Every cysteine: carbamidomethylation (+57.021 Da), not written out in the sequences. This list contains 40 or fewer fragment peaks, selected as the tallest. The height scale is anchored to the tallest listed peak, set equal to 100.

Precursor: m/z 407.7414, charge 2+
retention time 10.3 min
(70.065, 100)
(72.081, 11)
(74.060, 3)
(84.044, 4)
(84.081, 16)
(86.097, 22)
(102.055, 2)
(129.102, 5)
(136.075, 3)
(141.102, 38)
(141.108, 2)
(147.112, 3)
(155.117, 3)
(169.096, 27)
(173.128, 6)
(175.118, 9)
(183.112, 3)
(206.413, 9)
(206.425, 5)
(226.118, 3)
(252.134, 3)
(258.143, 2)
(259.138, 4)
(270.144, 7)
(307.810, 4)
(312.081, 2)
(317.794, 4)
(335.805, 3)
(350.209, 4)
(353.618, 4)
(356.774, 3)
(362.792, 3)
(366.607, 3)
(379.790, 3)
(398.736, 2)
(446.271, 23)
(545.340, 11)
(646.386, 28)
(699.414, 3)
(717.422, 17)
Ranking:
* PATVGLTR: 99%
Modifications: none
Calculated mass: 813.4709 Da
Precursor error: -3.2 ppm
Source protein: Protein transport protein Sec16A (Sec16a, E9QAT4)
Species: Mus musculus
Fragment annotation:
imm P 70.065
imm V 72.081
imm T 74.060
imm L/I 86.097
a2+ 141.102
b2+ 169.096
y1+ 175.118
b3-H2O+ 252.134
internal-TVG 258.143
y2-NH3+ 259.138
b3+ 270.144
y7-H2O++ 350.209
precursor-H2O++ 398.736
y4+ 446.271
y5+ 545.340
y6+ 646.386
y7-H2O+ 699.414
y7+ 717.422

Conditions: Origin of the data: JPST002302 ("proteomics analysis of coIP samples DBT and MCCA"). organism=Mus musculus. The sample: genotype: wild type; treatment: IgG control pull-down. enzyme=trypsin. Note that the data were acquired on Q Exactive with HCD fragmentation.